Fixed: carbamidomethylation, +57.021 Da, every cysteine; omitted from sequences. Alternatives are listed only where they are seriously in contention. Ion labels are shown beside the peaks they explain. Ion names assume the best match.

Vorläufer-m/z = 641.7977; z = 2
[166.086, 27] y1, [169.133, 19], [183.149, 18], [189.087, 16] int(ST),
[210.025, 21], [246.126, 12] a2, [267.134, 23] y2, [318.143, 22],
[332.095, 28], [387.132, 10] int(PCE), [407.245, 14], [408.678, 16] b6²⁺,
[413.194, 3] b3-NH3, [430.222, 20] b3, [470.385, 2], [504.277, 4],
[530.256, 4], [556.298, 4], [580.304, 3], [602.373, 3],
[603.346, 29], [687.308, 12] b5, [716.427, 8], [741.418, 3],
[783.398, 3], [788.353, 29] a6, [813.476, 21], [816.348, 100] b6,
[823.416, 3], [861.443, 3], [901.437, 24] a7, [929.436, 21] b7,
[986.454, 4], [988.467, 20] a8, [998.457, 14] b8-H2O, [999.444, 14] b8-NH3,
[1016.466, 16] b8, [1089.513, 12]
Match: CLRPCEISTF, probability 99%
Modifications: only the fixed ones | Elemental formula: C54H87N15O17S2 | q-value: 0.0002 | Cleavage: one end was not made by the enzyme

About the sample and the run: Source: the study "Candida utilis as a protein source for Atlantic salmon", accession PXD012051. The sample is from Salmo salar. Recorded for this sample: material: blood plasma. Cleavage enzyme: trypsin. The experiment used Q Exactive as its mass spectrometer.